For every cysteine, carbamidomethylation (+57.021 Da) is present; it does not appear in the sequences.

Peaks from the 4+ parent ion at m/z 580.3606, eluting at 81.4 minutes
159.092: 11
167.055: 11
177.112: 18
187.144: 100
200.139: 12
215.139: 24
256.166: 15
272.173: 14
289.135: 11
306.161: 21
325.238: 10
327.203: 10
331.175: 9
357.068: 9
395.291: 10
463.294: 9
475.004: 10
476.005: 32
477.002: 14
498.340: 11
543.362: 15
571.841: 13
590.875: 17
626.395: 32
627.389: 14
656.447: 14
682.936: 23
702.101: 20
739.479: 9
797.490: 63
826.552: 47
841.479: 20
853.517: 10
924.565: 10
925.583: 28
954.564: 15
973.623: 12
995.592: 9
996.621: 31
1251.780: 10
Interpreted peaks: 272.17 = y2, 498.34 = y4, 627.39 = y5, 797.49 = y7, 925.58 = y8, 463.29 = y8++, 996.62 = y9, 590.88 = y11++, 1251.78 = y12, 626.40 = y12++, 682.94 = y13++, 739.48 = y14++, 924.57 = y17++, 702.10 = y20+++, 215.14 = b2, 841.48 = b8, 954.56 = b9, 187.14 = a2, 200.14 = internal AK, 256.17 = internal IAA, 327.20 = internal AAIA
Potential peptides:
1) TIAGKEQLLIAAIAKGLEIIPR 99%
Molecular formula: C106H188N28O29 | Precursor mass error: +1.5 ppm | Bond coverage: 12 of 21 | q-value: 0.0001 | Source protein: T-complex protein 1 subunit eta (CCT7, Q9VHL2) | Taxon: Drosophila melanogaster | Precursor neutral mass: 2317.413 Da | Order not shown by the fragments: T1-I2, A3-K5, E6-L8, A12-I13, G16-L17, P21-R22

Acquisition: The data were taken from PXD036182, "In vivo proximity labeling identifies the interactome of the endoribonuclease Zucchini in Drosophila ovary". Sampled organism(s): Drosophila melanogaster. Recorded for this sample: material: ovary; genotype: transgenic Zucchini-TurboID; treatment: bait: Zucchini-TurboID; extract: streptavidin-enriched biotinylated peptides. Proteins were proteolysed with trypsin. Recorded with HCD fragmentation (instrument: Orbitrap Eclipse).